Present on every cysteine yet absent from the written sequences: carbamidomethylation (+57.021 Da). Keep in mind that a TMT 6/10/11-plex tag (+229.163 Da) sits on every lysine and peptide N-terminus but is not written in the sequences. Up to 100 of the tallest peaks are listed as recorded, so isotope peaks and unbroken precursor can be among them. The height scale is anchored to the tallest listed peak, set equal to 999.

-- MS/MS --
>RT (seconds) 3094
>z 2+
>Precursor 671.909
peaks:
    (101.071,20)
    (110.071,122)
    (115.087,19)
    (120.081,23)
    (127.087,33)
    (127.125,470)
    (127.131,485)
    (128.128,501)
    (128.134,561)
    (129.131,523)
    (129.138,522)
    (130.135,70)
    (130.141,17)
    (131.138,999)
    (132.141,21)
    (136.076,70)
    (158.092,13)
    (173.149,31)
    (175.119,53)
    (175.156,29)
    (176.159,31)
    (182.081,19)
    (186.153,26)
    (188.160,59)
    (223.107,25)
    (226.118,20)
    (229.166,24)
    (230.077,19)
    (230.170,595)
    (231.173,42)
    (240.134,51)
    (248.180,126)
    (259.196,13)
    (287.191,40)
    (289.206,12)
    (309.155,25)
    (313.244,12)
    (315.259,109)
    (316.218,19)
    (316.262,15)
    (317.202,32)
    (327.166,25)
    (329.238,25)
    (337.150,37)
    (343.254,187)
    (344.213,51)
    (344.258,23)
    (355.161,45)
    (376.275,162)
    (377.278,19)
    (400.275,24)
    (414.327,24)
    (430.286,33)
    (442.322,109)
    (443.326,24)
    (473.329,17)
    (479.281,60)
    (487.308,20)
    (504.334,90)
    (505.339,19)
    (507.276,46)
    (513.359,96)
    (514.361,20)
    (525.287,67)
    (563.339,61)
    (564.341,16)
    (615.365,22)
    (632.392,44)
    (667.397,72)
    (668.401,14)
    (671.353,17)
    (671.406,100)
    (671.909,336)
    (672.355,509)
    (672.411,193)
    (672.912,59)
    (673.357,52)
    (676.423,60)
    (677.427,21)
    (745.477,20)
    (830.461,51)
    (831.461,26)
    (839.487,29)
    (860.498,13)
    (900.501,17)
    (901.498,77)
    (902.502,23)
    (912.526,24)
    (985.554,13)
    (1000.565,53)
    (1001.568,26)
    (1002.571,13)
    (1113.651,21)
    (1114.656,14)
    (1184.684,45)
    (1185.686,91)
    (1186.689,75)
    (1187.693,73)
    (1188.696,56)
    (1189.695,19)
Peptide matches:
- LVAYYQK	99%
Modifications: only the fixed ones
Molecular formula: C59[13C]8H105N11[15N]2O15
Calculated monoisotopic mass: 1341.8062 Da
Bonds covered: 6 of 6
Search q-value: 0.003
Specificity: one end was not made by the enzyme
Order not shown by the fragments: none
Fragment ions:
  376.275 y1+
  504.334 y2+
  667.397 y3+
  830.461 y4+
  901.498 y5+
  1000.565 y6+
  343.254 b1+
  442.322 b2+
  513.359 b3+
  676.423 b4+
  839.487 b5+
  487.308 y2-NH3+
  315.259 a1+
  414.327 a2+
  671.909 parent++
  101.071 imm(Q)
  136.076 imm(Y)
  230.170 cleaved tag
  127.125 reporter
  127.131 reporter
  128.128 reporter
  128.134 reporter
  129.131 reporter
  129.138 reporter
  130.135 reporter
  130.141 reporter
  131.138 reporter
  132.141 reporter M+1
  231.173 cleaved tag M+1
  316.262 a1+ M+1
  344.258 b1+ M+1
  377.278 y1+ M+1
  443.326 b2+ M+1
  505.339 y2+ M+1
  514.361 b3+ M+1
  668.401 y3+ M+1
  672.411 parent++ M+1
  672.912 parent++ M+2
  677.427 b4+ M+1
  831.461 y4+ M+1
  902.502 y5+ M+1
  1001.568 y6+ M+1
  1002.571 y6+ M+2

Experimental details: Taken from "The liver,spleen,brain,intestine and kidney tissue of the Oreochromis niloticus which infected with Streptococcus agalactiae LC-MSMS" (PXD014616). Derived from Oreochromis niloticus niloticus. Sample details: fraction: 10. Proteins were digested with trypsin. Note that the data were acquired on Q Exactive with HCD fragmentation.